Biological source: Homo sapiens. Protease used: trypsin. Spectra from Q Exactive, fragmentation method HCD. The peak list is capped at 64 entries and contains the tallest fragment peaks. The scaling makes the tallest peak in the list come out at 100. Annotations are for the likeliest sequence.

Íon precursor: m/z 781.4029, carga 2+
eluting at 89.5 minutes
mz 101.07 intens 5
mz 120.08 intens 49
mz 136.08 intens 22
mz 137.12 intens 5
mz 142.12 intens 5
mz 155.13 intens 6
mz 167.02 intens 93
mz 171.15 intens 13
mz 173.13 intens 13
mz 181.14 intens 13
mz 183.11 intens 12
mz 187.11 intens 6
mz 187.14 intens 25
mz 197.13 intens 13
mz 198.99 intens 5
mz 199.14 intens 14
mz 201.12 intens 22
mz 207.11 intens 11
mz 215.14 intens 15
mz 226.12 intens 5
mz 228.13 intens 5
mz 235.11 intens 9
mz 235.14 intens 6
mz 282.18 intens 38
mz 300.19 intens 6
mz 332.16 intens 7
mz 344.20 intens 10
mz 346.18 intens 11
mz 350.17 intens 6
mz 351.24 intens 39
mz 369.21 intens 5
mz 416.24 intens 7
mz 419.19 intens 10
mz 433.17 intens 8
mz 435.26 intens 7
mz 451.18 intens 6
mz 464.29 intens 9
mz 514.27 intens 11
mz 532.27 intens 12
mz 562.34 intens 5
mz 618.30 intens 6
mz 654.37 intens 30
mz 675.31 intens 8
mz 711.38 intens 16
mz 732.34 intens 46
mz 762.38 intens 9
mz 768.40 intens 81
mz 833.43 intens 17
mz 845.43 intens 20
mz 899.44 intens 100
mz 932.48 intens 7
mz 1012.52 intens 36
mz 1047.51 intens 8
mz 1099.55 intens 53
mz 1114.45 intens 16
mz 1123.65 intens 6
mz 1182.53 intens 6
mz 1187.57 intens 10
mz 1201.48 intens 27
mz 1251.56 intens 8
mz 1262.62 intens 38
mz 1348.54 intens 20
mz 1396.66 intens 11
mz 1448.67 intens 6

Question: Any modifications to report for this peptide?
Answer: Yes (a heavy SILAC label on R15).

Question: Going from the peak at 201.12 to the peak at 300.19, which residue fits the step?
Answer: They sit 99.07 apart, and that matches valine (V) (residue mass 99.07).

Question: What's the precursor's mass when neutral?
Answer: Computed: 1560.791 Da. Method: (m/z − 1.00728) × 2.

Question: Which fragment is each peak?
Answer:
immonium Y 136.08
a2 173.13
y1 181.14
b2-H2O 183.11
internal-SV 187.11
b2 201.12
b3-H2O 282.18
b3 300.19
internal-SVY-H2O 332.16
internal-SVY 350.17
y3 351.24
b5-H2O 532.27
y7 711.38
y8 768.40
b8-H2O 833.43
y9 899.44
y10 1012.52
y11 1099.55
y12 1262.62

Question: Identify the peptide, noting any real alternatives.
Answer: ISVYSIMGGSTDGLR[Label:13C(6)] (99%)

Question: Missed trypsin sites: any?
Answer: None.

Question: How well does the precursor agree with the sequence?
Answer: By calculation the m/z is 781.4029, which means an error of 0.0 ppm.